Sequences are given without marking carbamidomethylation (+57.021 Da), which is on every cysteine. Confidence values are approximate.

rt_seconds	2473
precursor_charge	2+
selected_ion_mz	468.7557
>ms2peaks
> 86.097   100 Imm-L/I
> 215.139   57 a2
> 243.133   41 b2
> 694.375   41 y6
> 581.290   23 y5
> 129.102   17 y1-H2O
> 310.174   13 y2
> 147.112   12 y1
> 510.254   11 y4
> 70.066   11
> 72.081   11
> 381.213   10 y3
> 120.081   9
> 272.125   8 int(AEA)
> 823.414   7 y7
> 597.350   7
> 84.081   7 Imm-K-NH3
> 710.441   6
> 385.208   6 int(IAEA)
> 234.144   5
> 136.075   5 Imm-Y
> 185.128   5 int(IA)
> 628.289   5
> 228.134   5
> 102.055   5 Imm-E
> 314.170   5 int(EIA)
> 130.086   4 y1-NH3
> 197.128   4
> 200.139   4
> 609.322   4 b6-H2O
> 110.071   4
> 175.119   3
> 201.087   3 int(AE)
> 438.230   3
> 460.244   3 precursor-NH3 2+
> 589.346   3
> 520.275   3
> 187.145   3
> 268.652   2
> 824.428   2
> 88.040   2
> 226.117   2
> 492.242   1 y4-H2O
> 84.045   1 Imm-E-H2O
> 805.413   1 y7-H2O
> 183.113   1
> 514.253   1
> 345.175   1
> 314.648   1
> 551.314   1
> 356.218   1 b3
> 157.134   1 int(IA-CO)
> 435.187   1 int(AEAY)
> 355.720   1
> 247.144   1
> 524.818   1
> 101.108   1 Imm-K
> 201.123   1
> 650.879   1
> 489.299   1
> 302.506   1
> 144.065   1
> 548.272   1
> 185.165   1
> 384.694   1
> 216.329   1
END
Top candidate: LEIAEAYK
Confidence in the match: very high, 99%
Alternative assignments: nothing close
Modifications: none
Theoretical neutral mass: 935.4964 Da
Explained intensity: 78%
Cleavages seen: 7 of 7
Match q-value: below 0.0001
Protein match: Annexin (100113651, A0A7M7GD71)
Taxon: Nasonia vitripennis
Observed mass: 935.497 Da
Order not fixed by the main ion series: none

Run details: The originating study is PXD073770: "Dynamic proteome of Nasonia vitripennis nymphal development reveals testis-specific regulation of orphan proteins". The biological source of the sample is Nasonia vitripennis. Protein digestion was performed with trypsin. Instrument used: Q Exactive HF.